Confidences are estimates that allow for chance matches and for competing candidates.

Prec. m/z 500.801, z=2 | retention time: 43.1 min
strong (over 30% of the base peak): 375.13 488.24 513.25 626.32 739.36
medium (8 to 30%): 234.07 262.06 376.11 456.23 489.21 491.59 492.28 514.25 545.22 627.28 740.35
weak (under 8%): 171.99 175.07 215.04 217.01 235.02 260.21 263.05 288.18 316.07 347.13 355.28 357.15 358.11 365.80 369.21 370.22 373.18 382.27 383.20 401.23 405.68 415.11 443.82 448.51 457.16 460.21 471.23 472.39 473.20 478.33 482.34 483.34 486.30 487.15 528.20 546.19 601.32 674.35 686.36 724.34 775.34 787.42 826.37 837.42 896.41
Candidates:
1. NFLLGPALR	very high, 99%
Theoretical neutral mass: 999.5866 Da
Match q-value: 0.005
Precursor neutral mass: 999.587 Da
Termini: one end was not made by the enzyme
Residues whose order the peaks leave open: P6-L8
Ion assignments: y5+ 513.25, y6+ 626.32, b4+ 488.24, b3+ 375.13, y7+ 739.36, b2+ 262.06, y4+ 456.23, y5+ isotope 514.25, a2+ 234.07, y6+ isotope 627.28, prec-H2O++ 491.59, y7+ isotope 740.35, b5+ 545.22, b4+ isotope 489.21, b3+ isotope 376.11, b4-NH3+ 471.23, b5-NH3+ 528.20, a3+ 347.13, y4+ isotope 457.16, y1+ 175.07, y8++ 443.82, b5+ isotope 546.19

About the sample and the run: The sample: run type: standard; material: synthetic tryptic peptide pool. Instrument: Orbitrap Fusion ETD (fragmentation by CID). Low-resolution MS/MS; allow 0.5 m/z on fragment masses. The peptides are synthetic standards.